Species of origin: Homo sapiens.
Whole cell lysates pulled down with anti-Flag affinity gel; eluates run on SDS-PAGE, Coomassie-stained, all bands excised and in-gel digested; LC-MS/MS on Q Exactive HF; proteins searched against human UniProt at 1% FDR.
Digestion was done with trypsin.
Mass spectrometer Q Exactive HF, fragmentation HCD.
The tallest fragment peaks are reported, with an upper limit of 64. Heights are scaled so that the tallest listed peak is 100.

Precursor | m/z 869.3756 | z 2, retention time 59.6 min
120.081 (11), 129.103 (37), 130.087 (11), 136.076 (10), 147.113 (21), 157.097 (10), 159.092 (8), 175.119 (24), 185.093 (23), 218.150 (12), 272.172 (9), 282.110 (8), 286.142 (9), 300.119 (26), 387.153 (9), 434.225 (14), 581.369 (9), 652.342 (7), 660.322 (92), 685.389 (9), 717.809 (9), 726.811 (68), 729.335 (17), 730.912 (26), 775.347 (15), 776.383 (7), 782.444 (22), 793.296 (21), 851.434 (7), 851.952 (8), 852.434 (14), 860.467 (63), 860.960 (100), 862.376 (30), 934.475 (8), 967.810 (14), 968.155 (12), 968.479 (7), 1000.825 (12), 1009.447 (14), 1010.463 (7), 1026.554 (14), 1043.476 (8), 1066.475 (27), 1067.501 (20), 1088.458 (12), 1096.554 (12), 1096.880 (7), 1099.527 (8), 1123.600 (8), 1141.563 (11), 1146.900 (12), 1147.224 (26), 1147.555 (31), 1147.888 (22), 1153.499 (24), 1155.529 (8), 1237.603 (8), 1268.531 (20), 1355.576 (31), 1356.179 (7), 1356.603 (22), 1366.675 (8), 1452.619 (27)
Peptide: GDLPSDSGFSDPESEAK
Reliability: near certain
Mods: none
Formula: C72H108N18O32
Calculated mass: 1736.7377 Da
Precursor error: -0.6 ppm
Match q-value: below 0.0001
Species: Homo sapiens
Annotation: 660.32 (y6), 726.81 (y14(2+)), 129.10 (y1-H2O), 1355.58 (y13), 862.38 (y8), 1066.48 (y10), 1452.62 (y14), 300.12 (internal PSD), 1153.50 (y11), 147.11 (y1), 1268.53 (y12), 775.35 (y7), 1009.45 (y9), 434.23 (y4), 218.15 (y2), 120.08 (immonium F), 130.09 (y1-NH3), 717.81 (y14-H2O(2+)), 387.15 (internal PSDS), 286.14 (b3), 282.11 (internal PSD-H2O)